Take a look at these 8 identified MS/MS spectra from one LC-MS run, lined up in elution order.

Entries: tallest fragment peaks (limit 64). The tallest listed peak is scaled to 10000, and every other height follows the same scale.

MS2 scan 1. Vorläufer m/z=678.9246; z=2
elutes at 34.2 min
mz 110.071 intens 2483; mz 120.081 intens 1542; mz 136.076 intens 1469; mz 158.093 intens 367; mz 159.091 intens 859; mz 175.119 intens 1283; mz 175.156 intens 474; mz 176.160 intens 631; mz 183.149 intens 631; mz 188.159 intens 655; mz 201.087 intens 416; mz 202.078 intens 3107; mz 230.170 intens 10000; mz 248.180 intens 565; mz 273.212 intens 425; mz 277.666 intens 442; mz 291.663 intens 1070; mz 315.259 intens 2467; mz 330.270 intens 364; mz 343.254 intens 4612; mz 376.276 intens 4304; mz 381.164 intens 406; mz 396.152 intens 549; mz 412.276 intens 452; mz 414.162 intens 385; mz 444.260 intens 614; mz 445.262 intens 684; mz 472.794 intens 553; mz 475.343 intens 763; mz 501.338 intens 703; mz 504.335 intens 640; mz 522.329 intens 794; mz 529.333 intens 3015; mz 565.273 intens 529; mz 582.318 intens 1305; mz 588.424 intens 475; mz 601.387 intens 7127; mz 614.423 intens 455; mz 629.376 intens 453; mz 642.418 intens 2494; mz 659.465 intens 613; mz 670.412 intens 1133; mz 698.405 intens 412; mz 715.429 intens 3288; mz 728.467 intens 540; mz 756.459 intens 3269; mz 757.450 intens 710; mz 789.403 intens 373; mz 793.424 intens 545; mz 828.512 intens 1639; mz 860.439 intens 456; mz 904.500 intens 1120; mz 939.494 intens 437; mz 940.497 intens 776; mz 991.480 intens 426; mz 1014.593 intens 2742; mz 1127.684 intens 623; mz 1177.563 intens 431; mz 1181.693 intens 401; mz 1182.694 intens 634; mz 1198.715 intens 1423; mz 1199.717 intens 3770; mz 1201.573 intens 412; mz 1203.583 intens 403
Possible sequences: {"[TMT6plex]-IWLNPQK[TMT6plex]": 0.99}
Chemical formula: C59[13C]8H107N13[15N]2O14; Precursor error: +1.1 ppm; Neutral mass: 1355.835 Da; Residues whose order the peaks leave open: none
Ions assigned: imm. W = 159.091, whole tag = 230.170, a1 = 315.259, b1 = 343.254, y1 = 376.276, a2 = 501.338, y2 = 504.335, b2 = 529.333, y3 = 601.387, a3 = 614.423, b3 = 642.418, prec-NH3 2+ = 670.412, y4-NH3 = 698.405, y4 = 715.429, a4 = 728.467, b4 = 756.459, y5 = 828.512, y6 = 1014.593

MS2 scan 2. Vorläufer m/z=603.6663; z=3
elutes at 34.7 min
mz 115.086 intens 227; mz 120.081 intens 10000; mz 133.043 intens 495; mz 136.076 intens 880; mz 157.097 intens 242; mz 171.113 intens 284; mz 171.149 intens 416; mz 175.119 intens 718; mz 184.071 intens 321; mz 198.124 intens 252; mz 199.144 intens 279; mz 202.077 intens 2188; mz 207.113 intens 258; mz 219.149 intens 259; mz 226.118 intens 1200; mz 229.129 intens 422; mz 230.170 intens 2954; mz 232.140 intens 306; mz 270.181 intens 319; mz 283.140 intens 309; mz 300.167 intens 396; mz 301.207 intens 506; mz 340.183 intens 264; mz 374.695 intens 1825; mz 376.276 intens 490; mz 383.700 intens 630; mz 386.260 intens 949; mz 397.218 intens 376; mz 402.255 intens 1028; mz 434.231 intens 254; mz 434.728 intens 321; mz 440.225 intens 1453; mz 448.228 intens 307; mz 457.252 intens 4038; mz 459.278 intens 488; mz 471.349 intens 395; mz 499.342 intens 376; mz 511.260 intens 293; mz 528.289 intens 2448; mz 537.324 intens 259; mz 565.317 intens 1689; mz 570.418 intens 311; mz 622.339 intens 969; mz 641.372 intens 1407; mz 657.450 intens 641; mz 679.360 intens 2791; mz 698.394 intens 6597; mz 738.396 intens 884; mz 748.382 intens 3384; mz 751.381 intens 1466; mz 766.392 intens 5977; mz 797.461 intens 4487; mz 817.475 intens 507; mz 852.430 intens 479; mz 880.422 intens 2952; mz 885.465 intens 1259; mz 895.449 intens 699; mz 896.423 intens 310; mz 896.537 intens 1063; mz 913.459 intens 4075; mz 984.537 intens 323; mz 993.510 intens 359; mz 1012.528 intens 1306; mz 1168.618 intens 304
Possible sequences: {"[TMT6plex]-ATYNSFVVGLAPQGR": 0.99}
Chemical formula: C79[13C]4H130N21[15N]O23; Precursor error: -0.7 ppm; Neutral mass: 1807.977 Da; Residues whose order the peaks leave open: P12-Q13
Ions assigned: imm. F = 120.081, imm. Y = 136.076, int. VG = 157.097, int. GL = 171.113, int. VV-CO = 171.149, y1 = 175.119, int. PQ-CO = 198.124, int. VV = 199.144, int. PQ = 226.118, y4 2+ = 229.129, whole tag = 230.170, y2 = 232.140, int. VGL = 270.181, int. PQG = 283.140, b1 = 301.207, b2 = 402.255, y4-NH3 = 440.225, y4 = 457.252, y5-NH3 = 511.260, y5 = 528.289, a3 = 537.324, b3 = 565.317, y6 = 641.372, b4 = 679.360, y7 = 698.394, a5 = 738.396, b5-H2O = 748.382, b5 = 766.392, y8 = 797.461, a6 = 885.465, b6-H2O = 895.449, y9 = 896.537, b6 = 913.459, a7 = 984.537, b7 = 1012.528, b9 = 1168.618

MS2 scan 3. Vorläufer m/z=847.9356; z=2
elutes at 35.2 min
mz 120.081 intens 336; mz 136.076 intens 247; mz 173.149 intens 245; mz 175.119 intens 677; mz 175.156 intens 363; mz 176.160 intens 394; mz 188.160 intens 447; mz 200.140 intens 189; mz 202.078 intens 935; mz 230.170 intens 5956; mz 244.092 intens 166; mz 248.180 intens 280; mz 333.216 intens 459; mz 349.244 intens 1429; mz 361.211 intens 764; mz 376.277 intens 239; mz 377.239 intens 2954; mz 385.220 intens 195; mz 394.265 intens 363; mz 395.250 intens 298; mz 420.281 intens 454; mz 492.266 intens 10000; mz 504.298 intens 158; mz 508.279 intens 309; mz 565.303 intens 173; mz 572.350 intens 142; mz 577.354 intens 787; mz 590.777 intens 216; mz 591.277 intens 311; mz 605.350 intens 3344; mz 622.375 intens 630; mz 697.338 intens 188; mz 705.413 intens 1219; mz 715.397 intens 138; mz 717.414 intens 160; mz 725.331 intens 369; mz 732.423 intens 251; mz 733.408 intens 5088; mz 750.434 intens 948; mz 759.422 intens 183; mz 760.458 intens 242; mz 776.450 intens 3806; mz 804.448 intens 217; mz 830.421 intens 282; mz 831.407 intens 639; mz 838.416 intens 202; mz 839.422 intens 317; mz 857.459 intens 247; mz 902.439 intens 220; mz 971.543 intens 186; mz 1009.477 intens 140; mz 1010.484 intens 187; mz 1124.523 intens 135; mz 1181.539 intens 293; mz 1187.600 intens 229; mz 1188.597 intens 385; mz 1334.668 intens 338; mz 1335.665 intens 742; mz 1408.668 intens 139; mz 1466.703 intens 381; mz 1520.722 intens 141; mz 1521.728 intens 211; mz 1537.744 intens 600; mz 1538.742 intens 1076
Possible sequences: {"[TMT6plex]-MFGC[Carbamidomethyl]LGNNGINIR": 0.90}
Chemical formula: C69[13C]4H120N21[15N]O20S2; Precursor error: -1.7 ppm; Neutral mass: 1693.857 Da; Residues whose order the peaks leave open: G6-N7, G9-I12
Ions assigned: imm. F = 120.081, y1 = 175.119, whole tag = 230.170, a1 = 333.216, b1 = 361.211, y3-NH3 = 385.220, b2 = 508.279, b3 = 565.303, y5 = 572.350, a4 = 697.338, b4 = 725.331, b5 = 838.416, prec-NH3 2+ = 839.422, y8 = 857.459, b7 = 1009.477, y11 = 1187.600, y12 = 1334.668

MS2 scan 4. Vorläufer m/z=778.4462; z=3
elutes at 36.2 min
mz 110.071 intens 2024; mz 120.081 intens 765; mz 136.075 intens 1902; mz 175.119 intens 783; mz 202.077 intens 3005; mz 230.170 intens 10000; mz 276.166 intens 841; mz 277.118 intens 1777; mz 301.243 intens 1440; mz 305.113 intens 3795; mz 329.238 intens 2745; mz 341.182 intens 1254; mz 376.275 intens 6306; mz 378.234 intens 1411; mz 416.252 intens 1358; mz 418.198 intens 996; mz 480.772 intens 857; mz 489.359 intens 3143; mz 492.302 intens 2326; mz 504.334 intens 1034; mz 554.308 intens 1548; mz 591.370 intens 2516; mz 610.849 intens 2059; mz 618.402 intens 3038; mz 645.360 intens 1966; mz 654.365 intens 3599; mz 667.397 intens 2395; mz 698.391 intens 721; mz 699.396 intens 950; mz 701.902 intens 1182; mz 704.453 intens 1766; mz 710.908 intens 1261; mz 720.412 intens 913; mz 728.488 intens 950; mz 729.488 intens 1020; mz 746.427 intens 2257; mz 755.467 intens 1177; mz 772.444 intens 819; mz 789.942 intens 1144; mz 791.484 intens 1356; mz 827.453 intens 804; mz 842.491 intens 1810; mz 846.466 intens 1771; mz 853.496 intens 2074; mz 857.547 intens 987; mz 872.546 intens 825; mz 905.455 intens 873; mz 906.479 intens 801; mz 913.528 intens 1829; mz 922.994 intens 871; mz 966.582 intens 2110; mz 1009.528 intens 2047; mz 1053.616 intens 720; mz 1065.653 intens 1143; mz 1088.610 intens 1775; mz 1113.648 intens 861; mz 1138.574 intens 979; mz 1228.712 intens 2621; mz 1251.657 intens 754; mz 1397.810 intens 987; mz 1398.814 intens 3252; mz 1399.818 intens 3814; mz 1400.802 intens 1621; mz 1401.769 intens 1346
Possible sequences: {"[TMT6plex]-EK[TMT6plex]DEFLSIASHELK[TMT6plex]": 0.99}
Chemical formula: C97[13C]12H176N21[15N]3O31; Precursor error: -3.4 ppm; Neutral mass: 2332.317 Da; Residues whose order the peaks leave open: E1-D3
Ions assigned: imm. H = 110.071, imm. F = 120.081, whole tag = 230.170, y1 = 376.275, y4 2+ = 378.234, b3 2+ = 416.252, b4 2+ = 480.772, y2 = 489.359, b5 2+ = 554.308, b6 2+ = 610.849, y3 = 618.402, b7-H2O 2+ = 645.360, b7 2+ = 654.365, b8-H2O 2+ = 701.902, b8 2+ = 710.908, b9 2+ = 746.427, y4 = 755.467, prec-H2O 3+ = 772.444, b10 2+ = 789.942, y5 = 842.491, y6 = 913.528, b12 2+ = 922.994, y8 = 1113.648

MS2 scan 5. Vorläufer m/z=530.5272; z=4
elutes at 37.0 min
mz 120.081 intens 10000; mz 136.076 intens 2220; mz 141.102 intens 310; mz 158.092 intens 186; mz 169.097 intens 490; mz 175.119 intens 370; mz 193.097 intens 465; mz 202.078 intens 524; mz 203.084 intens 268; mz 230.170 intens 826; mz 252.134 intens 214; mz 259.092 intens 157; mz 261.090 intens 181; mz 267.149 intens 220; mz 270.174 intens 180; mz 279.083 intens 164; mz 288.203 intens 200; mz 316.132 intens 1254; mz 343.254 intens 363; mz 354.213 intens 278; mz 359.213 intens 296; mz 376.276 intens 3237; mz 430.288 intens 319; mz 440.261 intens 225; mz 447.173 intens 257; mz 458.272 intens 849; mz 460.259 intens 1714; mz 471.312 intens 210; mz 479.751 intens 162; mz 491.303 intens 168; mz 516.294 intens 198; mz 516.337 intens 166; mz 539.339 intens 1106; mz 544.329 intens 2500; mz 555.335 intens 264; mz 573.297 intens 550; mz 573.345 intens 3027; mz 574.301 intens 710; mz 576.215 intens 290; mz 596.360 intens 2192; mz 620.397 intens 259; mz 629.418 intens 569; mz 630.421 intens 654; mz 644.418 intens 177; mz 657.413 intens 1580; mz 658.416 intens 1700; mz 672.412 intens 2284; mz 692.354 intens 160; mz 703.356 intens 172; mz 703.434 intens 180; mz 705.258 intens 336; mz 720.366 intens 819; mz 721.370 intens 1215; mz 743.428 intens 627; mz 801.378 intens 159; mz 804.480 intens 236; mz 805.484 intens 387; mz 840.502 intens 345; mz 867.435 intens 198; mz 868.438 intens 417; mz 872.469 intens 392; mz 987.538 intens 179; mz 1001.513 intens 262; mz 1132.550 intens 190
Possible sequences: {"[TMT6plex]-ETIVPAM[Oxidation]MEEFGYK[TMT6plex]": 0.95}
Chemical formula: C90[13C]8H153N17[15N]2O28S2; Precursor error: +0.7 ppm; Neutral mass: 2118.080 Da; Residues whose order the peaks leave open: P5-A6
Ions assigned: imm. F = 120.081, imm. Y = 136.076, int. PA-CO = 141.102, int. PA = 169.097, whole tag = 230.170, int. EE = 259.092, int. ME = 261.090, y2 2+ = 270.174, int. M[Oxidation]M = 279.083, int. PAM[Oxidation] = 316.132, b1 = 359.213, y1 = 376.276, int. PAM[Oxidation]M = 447.173, b2 = 460.259, y2 = 539.339, b3-H2O = 555.335, b3 = 573.345, int. PAM[Oxidation]ME = 576.215, y3 = 596.360, a4 = 644.418, b4 = 672.412, int. PAM[Oxidation]MEE = 705.258, y4 = 743.428, b6 = 840.502, y5 = 872.469, b7 = 987.538, y6 = 1001.513, y7 = 1132.550

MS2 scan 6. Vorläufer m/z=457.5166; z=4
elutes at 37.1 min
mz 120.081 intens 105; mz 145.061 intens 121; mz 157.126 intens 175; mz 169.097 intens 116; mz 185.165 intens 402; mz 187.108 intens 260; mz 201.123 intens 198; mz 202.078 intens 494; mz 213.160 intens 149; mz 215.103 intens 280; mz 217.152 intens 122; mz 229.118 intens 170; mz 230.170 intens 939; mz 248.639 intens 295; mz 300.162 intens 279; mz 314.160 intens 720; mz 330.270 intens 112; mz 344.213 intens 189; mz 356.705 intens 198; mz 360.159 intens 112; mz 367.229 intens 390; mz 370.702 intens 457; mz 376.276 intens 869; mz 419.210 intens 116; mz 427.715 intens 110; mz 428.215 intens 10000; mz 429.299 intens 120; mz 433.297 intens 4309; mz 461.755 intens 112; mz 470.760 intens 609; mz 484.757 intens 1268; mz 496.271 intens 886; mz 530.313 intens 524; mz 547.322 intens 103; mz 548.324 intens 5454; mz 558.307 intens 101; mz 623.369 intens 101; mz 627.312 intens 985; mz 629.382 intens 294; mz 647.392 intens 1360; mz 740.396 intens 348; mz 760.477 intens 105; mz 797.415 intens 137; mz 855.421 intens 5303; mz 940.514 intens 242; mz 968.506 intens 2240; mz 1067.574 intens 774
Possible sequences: {"[TMT6plex]-HEMLDLVIVDGK[TMT6plex]": 0.99}
Chemical formula: C76[13C]8H141N17[15N]2O23S; Precursor error: -0.2 ppm; Neutral mass: 1826.037 Da; Residues whose order the peaks leave open: none
Ions assigned: int. LV-CO = 185.165, int. VD-CO = 187.108, int. LD-CO = 201.123, int. LV = 213.160, int. VD = 215.103, y2 2+ = 217.152, int. LD = 229.118, whole tag = 230.170, b2 2+ = 248.639, b3 2+ = 314.160, int. MLD = 360.159, b1 = 367.229, b4 2+ = 370.702, y1 = 376.276, b5-H2O 2+ = 419.210, b5 2+ = 428.215, y2 = 433.297, b6 2+ = 484.757, b2 = 496.271, y3-H2O = 530.313, y3 = 548.324, b3 = 627.312, y4-H2O = 629.382, y4 = 647.392, b4 = 740.396, y5 = 760.477, b5 = 855.421, a6 = 940.514, b6 = 968.506, b7 = 1067.574

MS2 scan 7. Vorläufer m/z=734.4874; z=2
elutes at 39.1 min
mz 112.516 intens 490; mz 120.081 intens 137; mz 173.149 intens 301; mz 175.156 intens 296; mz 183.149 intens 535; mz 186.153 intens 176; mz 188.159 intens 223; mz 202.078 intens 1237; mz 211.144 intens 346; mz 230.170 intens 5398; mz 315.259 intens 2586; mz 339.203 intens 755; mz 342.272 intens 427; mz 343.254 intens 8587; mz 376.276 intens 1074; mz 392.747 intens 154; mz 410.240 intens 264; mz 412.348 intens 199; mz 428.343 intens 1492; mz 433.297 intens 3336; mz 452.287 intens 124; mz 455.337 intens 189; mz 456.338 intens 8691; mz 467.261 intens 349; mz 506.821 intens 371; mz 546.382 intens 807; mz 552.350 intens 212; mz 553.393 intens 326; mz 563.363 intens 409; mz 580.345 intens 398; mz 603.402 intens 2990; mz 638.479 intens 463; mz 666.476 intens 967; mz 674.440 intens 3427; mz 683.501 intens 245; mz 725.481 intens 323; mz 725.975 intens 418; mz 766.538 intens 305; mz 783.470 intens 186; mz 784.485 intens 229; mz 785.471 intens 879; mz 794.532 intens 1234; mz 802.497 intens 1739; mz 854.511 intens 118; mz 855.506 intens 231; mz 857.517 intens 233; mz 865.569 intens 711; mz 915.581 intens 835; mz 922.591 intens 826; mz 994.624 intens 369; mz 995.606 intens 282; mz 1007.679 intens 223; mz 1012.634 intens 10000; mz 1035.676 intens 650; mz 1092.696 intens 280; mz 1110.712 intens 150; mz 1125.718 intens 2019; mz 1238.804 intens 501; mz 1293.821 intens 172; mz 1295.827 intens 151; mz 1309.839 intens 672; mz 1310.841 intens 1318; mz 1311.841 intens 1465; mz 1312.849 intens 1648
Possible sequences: {"[TMT6plex]-LLPLQAGIGK[TMT6plex]": 0.99}
Chemical formula: C63[13C]8H124N14[15N]2O16; Precursor error: +0.8 ppm; Neutral mass: 1466.960 Da; Residues whose order the peaks leave open: none
Ions assigned: int. LP-CO = 183.149, int. LP = 211.144, whole tag = 230.170, a1 = 315.259, int. PLQ = 339.203, b1 = 343.254, y1 = 376.276, int. PLQA = 410.240, a2 = 428.343, y2 = 433.297, int. LPLQ = 452.287, b2 = 456.338, int. PLQAG = 467.261, y8 2+ = 506.821, y3 = 546.382, b3 = 553.393, y9 2+ = 563.363, int. PLQAGI = 580.345, y4 = 603.402, a4 = 638.479, b4 = 666.476, y5 = 674.440, prec-H2O 2+ = 725.481, prec-NH3 2+ = 725.975, a5 = 766.538, y6-NH3 = 785.471, b5 = 794.532, y6 = 802.497, b6 = 865.569, y7 = 915.581, b7 = 922.591, y8-NH3 = 995.606, a8 = 1007.679, y8 = 1012.634, b8 = 1035.676, b9 = 1092.696, y9 = 1125.718

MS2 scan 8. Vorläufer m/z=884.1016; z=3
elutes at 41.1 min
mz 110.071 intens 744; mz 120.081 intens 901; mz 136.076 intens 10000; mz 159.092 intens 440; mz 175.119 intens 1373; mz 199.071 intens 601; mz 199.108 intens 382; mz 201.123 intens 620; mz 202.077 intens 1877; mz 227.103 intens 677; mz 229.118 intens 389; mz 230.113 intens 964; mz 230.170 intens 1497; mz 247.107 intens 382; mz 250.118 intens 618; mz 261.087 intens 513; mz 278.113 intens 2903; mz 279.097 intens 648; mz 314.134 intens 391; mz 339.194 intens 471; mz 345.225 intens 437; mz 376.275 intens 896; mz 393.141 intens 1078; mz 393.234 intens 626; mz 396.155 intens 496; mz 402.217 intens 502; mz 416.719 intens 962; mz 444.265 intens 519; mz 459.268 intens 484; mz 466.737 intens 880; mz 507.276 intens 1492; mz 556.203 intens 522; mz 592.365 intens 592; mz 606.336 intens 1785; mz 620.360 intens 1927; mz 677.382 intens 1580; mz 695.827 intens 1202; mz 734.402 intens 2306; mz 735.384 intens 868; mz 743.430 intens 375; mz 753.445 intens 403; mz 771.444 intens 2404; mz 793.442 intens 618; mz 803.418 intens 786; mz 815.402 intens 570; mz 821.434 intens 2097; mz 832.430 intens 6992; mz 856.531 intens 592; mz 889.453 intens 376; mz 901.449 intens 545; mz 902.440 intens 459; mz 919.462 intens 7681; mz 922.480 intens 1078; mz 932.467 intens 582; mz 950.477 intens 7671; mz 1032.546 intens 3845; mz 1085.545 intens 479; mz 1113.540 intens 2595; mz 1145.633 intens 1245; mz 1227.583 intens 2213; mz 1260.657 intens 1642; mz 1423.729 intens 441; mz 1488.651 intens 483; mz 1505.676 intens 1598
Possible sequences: {"[TMT6plex]-YNLGGSEYNYDLLSPEFNGLR": 0.99}
Chemical formula: C117[13C]4H177N28[15N]O38; Precursor error: -3.2 ppm; Neutral mass: 2649.283 Da; Residues whose order the peaks leave open: G19-L20
Ions assigned: imm. F = 120.081, imm. Y = 136.076, y1 = 175.119, int. PE-CO = 199.108, int. LS = 201.123, int. PE = 227.103, int. DL = 229.118, whole tag = 230.170, int. YN-CO = 250.118, int. YN = 278.113, int. YD = 279.097, int. SPE = 314.134, y3 = 345.225, int. NYD = 393.141, b1 = 393.234, y7 2+ = 416.719, y4 = 459.268, b2 = 507.276, int. YNYD = 556.203, a3 = 592.365, y5 = 606.336, b3 = 620.360, b4 = 677.382, b5 = 734.402, y6 = 735.384, a6 = 793.442, b6-H2O = 803.418, y7-NH3 = 815.402, b6 = 821.434, y7 = 832.430, y8-H2O = 901.449, y8-NH3 = 902.440, y8 = 919.462, a7 = 922.480, b7-H2O = 932.467, b7 = 950.477, y9 = 1032.546, a8 = 1085.545, b8 = 1113.540, y10 = 1145.633, b9 = 1227.583, y11 = 1260.657, y12 = 1423.729, b11-NH3 = 1488.651, b11 = 1505.676

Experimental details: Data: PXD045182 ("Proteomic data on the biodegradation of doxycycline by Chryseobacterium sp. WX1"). Derived from Chryseobacterium sp. P567. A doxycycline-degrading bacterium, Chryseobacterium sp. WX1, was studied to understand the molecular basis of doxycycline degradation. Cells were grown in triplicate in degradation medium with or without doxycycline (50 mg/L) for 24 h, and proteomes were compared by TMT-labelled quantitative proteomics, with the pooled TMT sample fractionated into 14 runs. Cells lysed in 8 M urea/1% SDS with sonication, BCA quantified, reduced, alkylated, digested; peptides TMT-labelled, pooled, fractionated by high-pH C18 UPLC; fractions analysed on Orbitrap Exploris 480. Sample conditions: strain: WX1; material: cells; time: 24 h; medium: doxycycline degradation medium. Protease for the digest: trypsin. Which instrument and fragmentation? Orbitrap Exploris 480 and HCD.